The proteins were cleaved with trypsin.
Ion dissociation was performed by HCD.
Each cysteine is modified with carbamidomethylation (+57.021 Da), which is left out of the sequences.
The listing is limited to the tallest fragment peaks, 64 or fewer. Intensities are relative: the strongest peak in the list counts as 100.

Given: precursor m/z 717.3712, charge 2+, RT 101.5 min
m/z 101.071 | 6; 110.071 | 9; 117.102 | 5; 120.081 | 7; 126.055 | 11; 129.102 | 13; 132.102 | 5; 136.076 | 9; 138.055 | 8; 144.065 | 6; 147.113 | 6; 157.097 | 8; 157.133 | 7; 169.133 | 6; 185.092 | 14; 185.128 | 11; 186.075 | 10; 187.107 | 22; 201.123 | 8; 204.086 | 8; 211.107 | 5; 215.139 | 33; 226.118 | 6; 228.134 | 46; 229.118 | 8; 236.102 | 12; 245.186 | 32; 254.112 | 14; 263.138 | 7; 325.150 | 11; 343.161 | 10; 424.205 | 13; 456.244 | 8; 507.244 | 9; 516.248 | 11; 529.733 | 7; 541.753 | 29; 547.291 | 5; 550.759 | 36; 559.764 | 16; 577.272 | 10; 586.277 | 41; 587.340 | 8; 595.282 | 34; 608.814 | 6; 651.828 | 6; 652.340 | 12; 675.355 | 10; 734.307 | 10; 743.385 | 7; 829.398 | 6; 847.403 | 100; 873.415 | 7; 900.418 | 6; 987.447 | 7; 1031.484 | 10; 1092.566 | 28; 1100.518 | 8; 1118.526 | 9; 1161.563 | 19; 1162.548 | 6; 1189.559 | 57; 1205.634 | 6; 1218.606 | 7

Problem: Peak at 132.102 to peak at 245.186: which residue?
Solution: The residue mass of leucine or isoleucine (L/I) is 113.084, which matches the gap of 113.084.

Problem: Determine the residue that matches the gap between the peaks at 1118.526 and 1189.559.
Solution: That is a gap of 71.033, so it matches alanine (A) (residue mass 71.037).

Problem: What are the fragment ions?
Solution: 132.102 = y1 +L | 245.186 = y2 +L | 587.340 = y6 | 675.355 = b6 | 847.403 = b8 +GD | 424.205 = b8^2 | 1031.484 = b10 +PS | 516.248 = b10^2 | 1118.526 = b11 +S | 559.764 = b11^2 | 1189.559 = b12 +A | 595.282 = b12^2 | 651.828 = b13^2 +L | 829.398 = b8-H2O | 507.244 = b10-H2O^2 | 1100.518 = b11-H2O | 550.759 = b11-H2O^2 | 586.277 = b12-H2O^2 | 1161.563 = a12 | 157.097 = internal-PS-CO | 157.133 = internal-AL-CO | 185.092 = internal-PS | 185.128 = internal-AL | 343.161 = internal-PSSA | 456.244 = internal-PSSAL | 101.071 = immonium Q | 136.076 = immonium Y

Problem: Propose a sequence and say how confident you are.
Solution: IGRGYQGDPSSALL
Match confidence: very strong, 99%
Other candidates: none